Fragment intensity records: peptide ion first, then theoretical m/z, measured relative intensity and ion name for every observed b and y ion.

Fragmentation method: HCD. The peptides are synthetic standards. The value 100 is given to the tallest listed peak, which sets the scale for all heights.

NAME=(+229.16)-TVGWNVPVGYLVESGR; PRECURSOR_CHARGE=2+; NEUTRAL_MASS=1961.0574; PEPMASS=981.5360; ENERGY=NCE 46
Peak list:
175.119 38 [y1]
232.140 12 [y2]
319.172 45 [y3]
331.218 100 [b1]
430.286 38 [b2]
448.215 9 [y4]
487.308 70 [b3]
547.283 10 [y5]
588.325 5 [y11(2+)]
660.367 6 [y6]
673.387 30 [b4]
787.430 79 [b5]
823.431 3 [y7]
880.452 9 [y8]
886.498 23 [b6]
979.521 4 [y9]
1076.573 20 [y10]
1139.641 3 [b9]
1175.642 4 [y11]
1289.685 2 [y12]
1532.786 1 [y14]
$$$$

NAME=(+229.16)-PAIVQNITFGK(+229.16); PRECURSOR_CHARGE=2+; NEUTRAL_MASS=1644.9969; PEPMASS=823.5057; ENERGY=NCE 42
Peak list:
327.223 5 [b1]
376.276 20 [y1]
398.260 100 [b2]
433.297 28 [y2]
511.344 66 [b3]
580.366 18 [y3]
610.413 25 [b4]
681.413 20 [y4]
738.471 16 [b5]
794.497 6 [y5]
852.514 17 [b6]
908.540 4 [y6]
965.598 4 [b7]
1036.599 4 [y7]
1066.646 2 [b8]
1135.667 3 [y8]
1248.751 1 [y9]
$$$$

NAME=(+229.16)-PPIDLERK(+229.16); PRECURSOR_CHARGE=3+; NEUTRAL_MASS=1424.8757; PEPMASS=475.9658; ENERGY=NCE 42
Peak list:
266.692 22 [y2(2+)]
327.223 18 [b1]
376.276 66 [y1]
387.755 100 [y4(2+)]
445.269 3 [y5(2+)]
532.377 3 [y2]
537.360 15 [b3]
550.337 27 [y7(2+)]
652.387 88 [b4]
765.471 7 [b5]
774.503 8 [y4]
889.530 5 [y5]
1099.667 22 [y7]
$$$$

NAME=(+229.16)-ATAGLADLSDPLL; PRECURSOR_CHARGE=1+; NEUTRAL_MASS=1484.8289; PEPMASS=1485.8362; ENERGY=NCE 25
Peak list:
301.207 2 [b1]
342.239 2 [y3]
402.255 3 [b2]
473.292 4 [b3]
530.314 2 [b4]
643.398 8 [b5]
714.435 10 [b6]
829.462 29 [b7]
942.546 17 [b8]
1013.551 1 [y10]
1029.578 14 [b9]
1144.605 100 [b10]
1185.636 1 [y12]
1241.657 2 [b11]
1354.742 11 [b12]
$$$$

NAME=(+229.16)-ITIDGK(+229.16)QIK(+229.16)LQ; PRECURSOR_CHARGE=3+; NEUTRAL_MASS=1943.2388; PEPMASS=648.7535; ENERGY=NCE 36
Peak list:
147.076 3 [y1]
343.254 19 [b1]
444.302 13 [b2]
543.850 3 [b6(2+)]
557.386 8 [b3]
607.879 5 [b7(2+)]
617.418 8 [y3]
636.924 100 [y7(2+)]
664.421 4 [b8(2+)]
672.413 57 [b4]
694.437 18 [y8(2+)]
730.502 4 [y4]
750.979 5 [y9(2+)]
801.503 16 [y10(2+)]
858.561 12 [y5]
$$$$

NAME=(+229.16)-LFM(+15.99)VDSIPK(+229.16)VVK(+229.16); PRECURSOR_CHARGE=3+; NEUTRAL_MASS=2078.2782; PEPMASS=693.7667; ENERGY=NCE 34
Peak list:
343.254 3 [b1]
376.276 2 [y1]
475.344 2 [y2]
490.323 1 [b2]
514.865 16 [y5(2+)]
571.407 1 [y6(2+)]
614.923 9 [y7(2+)]
672.437 100 [y8(2+)]
721.971 1 [y9(2+)]
851.453 2 [b5]
869.023 1 [y11(2+)]
1028.723 2 [y5]
$$$$

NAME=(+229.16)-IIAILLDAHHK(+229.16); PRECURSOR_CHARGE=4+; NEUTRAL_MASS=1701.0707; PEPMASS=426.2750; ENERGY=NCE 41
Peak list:
257.171 26 [y2(2+)]
325.700 24 [y3(2+)]
343.254 64 [b1]
361.219 9 [y4(2+)]
376.276 60 [y1]
418.732 11 [y5(2+)]
456.338 75 [b2]
475.274 12 [y6(2+)]
513.335 81 [y2]
527.375 100 [b3]
531.817 6 [y7(2+)]
640.460 19 [b4]
650.394 6 [y3]
721.431 2 [y4]
753.544 2 [b5]
836.458 3 [y5]
$$$$

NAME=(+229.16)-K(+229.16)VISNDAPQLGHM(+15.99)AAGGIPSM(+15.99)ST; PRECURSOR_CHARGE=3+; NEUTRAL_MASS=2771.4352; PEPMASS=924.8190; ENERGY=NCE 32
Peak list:
120.066 1 [y1]
207.098 4 [y2]
343.752 1 [b2(2+)]
354.133 12 [y3]
400.294 3 [b3(2+)]
441.165 6 [y4]
443.810 2 [b4(2+)]
500.831 2 [b5(2+)]
538.218 100 [y5]
558.345 30 [b6(2+)]
587.428 5 [b1]
593.863 18 [b7(2+)]
642.390 2 [b8(2+)]
651.302 2 [y6]
686.497 3 [b2]
706.419 14 [b9(2+)]
762.961 7 [b10(2+)]
765.345 2 [y8]
791.472 10 [b11(2+)]
799.581 5 [b3]
860.001 24 [b12(2+)]
886.613 1 [b4]
933.519 13 [b13(2+)]
969.038 11 [b14(2+)]
1004.556 13 [b15(2+)]
1033.067 7 [b16(2+)]
1061.578 40 [b17(2+)]
1115.682 20 [b6]
1118.120 56 [b18(2+)]
1186.720 17 [b7]
1210.162 2 [b20(2+)]
1411.831 2 [b9]
1524.915 3 [b10]
1581.937 2 [b11]
$$$$

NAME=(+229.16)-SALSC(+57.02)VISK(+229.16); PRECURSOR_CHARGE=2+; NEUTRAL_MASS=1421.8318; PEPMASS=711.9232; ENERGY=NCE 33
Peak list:
317.202 52 [b1]
376.276 96 [y1]
388.239 55 [b2]
463.308 85 [y2]
501.323 61 [b3]
576.392 83 [y3]
588.355 29 [b4]
675.460 42 [y4]
748.386 58 [b5]
835.491 48 [y5]
847.455 53 [b6]
922.523 99 [y6]
960.539 100 [b7]
1035.607 44 [y7]
1047.571 23 [b8]
1106.644 49 [y8]
$$$$

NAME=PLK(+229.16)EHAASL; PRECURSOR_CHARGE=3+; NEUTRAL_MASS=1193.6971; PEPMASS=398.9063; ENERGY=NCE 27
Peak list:
110.071 12 [imm(H)]
132.102 48 [y1]
211.144 6 [b2]
219.134 42 [y2]
284.705 6 [b3(2+)]
417.755 65 [b5(2+)]
453.274 80 [b6(2+)]
488.793 86 [b7(2+)]
492.787 13 [y7(2+)]
532.309 100 [b8(2+)]
549.329 12 [y8(2+)]
568.402 8 [b3]
627.310 3 [y6]
697.445 11 [b4]
834.503 2 [b5]
$$$$

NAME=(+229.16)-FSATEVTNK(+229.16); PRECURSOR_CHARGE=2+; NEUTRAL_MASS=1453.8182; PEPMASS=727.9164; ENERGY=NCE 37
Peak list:
376.276 46 [y1]
377.239 59 [b1]
464.271 49 [b2]
490.319 42 [y2]
535.308 39 [b3]
591.366 73 [y3]
636.355 36 [b4]
690.435 40 [y4]
765.398 100 [b5]
819.477 25 [y5]
864.466 49 [b6]
920.525 33 [y6]
965.514 22 [b7]
991.562 21 [y7]
1078.594 45 [y8]
1079.557 26 [b8]
$$$$

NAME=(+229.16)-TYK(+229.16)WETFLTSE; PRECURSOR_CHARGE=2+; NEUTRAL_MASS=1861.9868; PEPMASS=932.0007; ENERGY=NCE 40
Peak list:
148.060 13 [y1]
235.092 21 [y2]
331.218 22 [b1]
336.140 3 [y3]
494.281 16 [b2]
583.834 91 [b5(2+)]
634.358 100 [b6(2+)]
707.892 44 [b7(2+)]
764.434 13 [b8(2+)]
814.958 5 [b9(2+)]
851.539 13 [b3]
1037.618 5 [b4]
1166.661 9 [b5]
1267.709 5 [b6]
$$$$

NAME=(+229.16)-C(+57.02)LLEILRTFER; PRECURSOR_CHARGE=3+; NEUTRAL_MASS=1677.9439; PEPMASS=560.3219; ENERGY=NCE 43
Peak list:
175.119 100 [y1]
304.162 6 [y2]
390.201 68 [b1]
411.235 5 [y6(2+)]
451.230 12 [y3]
467.777 50 [y7(2+)]
503.285 89 [b2]
532.298 5 [y8(2+)]
552.278 41 [y4]
564.344 9 [b7(2+)]
588.840 8 [y9(2+)]
614.868 9 [b8(2+)]
616.369 58 [b3]
645.382 13 [y10(2+)]
688.402 7 [b9(2+)]
745.412 92 [b4]
752.923 18 [b10(2+)]
858.496 21 [b5]
$$$$